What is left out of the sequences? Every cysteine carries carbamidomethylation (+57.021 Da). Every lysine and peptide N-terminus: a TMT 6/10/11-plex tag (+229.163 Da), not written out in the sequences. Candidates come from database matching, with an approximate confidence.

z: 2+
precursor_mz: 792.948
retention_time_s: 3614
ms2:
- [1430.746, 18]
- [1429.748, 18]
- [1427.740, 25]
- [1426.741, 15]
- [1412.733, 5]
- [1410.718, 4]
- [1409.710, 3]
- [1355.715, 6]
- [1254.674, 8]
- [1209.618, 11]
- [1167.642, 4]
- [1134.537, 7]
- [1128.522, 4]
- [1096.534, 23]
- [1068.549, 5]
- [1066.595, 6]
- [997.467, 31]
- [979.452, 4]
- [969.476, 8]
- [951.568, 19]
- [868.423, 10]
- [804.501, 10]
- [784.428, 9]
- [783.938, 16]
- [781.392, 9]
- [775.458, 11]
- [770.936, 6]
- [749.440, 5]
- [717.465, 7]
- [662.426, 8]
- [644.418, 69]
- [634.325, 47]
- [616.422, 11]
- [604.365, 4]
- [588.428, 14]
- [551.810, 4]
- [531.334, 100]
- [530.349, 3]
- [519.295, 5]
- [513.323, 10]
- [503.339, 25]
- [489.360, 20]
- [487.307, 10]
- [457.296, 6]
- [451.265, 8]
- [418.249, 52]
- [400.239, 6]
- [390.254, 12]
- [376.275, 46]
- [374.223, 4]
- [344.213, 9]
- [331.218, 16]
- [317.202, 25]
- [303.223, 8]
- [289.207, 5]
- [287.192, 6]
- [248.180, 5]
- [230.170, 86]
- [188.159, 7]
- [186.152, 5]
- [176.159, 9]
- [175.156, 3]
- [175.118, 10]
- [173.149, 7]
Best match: TSTDFSEVIK
Probability: 0.99
Modifications: only the fixed ones; Molecular formula: C65[13C]8H119N13[15N]2O23; Calculated monoisotopic mass: 1583.8812 Da; Bond coverage: 9 of 9; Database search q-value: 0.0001; Order taken from the database: none
Marked peaks: 230.170 [cleaved tag]; 418.249 [b2]; 634.325 [b4]; 376.275 [y1]; 997.467 [b7]; 1096.534 [b8]; 489.360 [y2]; 951.568 [y6]; 331.218 [b1]; 783.938 [precursor-H2O++]; 588.428 [y3]; 390.254 [a2]; 1209.618 [b9]; 804.501 [y5]; 868.423 [b6]; 781.392 [b5]; 784.428 [precursor-NH3++]; 1254.674 [y9]; 303.223 [a1]; 969.476 [a7]; 717.465 [y4]; 400.239 [b2-H2O]; 1066.595 [y7]; 519.295 [b3]; 1167.642 [y8]; 979.452 [b7-H2O]

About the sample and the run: The study covers Homo sapiens and Mus musculus. Sample conditions: method: TMT isobaric labelling, high pH reversed-phase fractionation, nanoLC-MS/MS DDA; fraction: fraction 11. The digesting enzyme was trypsin. Tandem mass spectra were obtained by HCD.